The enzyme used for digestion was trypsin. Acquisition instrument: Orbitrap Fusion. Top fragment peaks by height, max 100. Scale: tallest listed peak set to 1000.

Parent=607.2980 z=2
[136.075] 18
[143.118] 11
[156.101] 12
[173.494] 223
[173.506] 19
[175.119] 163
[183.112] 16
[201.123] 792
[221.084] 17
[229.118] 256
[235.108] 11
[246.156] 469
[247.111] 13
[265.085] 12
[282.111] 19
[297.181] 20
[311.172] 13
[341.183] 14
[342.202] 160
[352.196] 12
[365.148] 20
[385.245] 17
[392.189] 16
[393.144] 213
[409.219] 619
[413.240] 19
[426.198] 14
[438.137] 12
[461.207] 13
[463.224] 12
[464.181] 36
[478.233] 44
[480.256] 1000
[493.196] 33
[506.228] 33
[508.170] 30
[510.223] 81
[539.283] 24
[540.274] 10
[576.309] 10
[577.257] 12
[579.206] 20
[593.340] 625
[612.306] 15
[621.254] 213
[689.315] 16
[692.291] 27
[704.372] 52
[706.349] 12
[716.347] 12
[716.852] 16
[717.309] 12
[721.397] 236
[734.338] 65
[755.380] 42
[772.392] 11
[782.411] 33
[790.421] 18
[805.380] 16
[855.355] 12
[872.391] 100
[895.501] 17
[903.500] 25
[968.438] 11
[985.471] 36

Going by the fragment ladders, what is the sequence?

For precursor m/z 607.2980 and charge 2+: neutral mass 1212.581 Da.

y ladder from the C-terminus, baseline water + proton = 19.018:
y1 175.119: +156.101 = R
y2 246.156: +71.037 = A
y3 409.219: +163.063 = Y
y4 480.256: +71.037 = A
y5 593.340: +113.084 = L/I
y6 721.397: +128.057 = Q
y7 872.391: +150.994 = C(+47.98)
y8 985.471: +113.080 = L/I
Beyond the last y ion, up to the whole peptide (MH+): 228.12 = possibly D + L/I, or E + V

b series from the N-terminal end, starting value H+ (1.007):
b2 229.118: +228.111 = possibly D + L/I, or E + V, or M + P
b3 342.202: +113.084 = L/I
b4 493.196: +150.994 = C(+47.98)
b5 621.254: +128.058 = Q
b6 734.338: +113.084 = L/I
b7 805.380: +71.042 = A
b8 968.438: +163.058 = Y
Last b ion to whole peptide (MH+, less water): 227.14 = possibly A + R, or L/I + N, or Q + V

From these steps alone: [228.111]LC(+47.98)QLAYAR. L stands for leucine or isoleucine, which have the same mass.

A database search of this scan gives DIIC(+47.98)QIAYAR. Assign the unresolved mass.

228.111 = DI (calculated 228.111)
Total: 1212.581 Da calculated, 1212.581 Da from the precursor.

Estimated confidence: 90%
Interpreted peaks: 480.256 (y4+), 201.123 (a2+), 593.340 (y5+), 409.219 (y3+), 246.156 (y2+), 229.118 (b2+), 721.397 (y6+), 393.144 (int(IC(+47.98)Q)), 621.254 (b5+), 175.119 (y1+), 342.202 (b3+), 872.391 (y7+), 734.338 (b6+), 704.372 (y6-NH3+), 985.471 (y8+), 464.181 (int(C(+47.98)QIA)), 493.196 (b4+), 506.228 (int(IIC(+47.98)Q)), 136.075 (immonium Y), 805.380 (b7+), 392.189 (y3-NH3+), 717.309 (b6-NH3+), 265.085 (int(IC(+47.98))), 968.438 (b8+), 235.108 (int(AY)), 576.309 (y5-NH3+)